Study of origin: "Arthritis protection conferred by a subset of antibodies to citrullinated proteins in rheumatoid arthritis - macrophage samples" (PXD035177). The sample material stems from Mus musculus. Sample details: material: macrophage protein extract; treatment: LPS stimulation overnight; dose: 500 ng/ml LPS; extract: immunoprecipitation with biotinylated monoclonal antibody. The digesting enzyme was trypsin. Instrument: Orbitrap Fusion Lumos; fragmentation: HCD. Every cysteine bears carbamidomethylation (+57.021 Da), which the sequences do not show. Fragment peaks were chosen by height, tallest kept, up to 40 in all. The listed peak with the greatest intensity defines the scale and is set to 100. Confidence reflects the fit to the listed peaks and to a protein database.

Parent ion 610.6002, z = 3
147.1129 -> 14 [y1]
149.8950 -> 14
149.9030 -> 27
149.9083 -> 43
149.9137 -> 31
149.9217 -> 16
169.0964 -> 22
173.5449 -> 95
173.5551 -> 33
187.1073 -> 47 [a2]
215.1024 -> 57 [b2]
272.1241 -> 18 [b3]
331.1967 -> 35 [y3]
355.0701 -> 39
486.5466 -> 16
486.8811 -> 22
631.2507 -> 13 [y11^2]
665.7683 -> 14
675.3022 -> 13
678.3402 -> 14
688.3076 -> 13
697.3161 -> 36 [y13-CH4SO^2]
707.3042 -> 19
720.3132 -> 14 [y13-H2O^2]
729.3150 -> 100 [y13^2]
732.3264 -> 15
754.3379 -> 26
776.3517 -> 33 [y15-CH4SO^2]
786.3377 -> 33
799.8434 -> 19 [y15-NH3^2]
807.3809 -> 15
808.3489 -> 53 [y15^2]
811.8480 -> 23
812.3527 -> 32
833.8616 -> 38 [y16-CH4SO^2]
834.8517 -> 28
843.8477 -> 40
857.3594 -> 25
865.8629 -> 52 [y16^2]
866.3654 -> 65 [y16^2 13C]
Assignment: VDGTPVTQGM(+15.99)ETTQPSK + a calcium ion in place of two protons (+37.947 Da) (site open) (possible)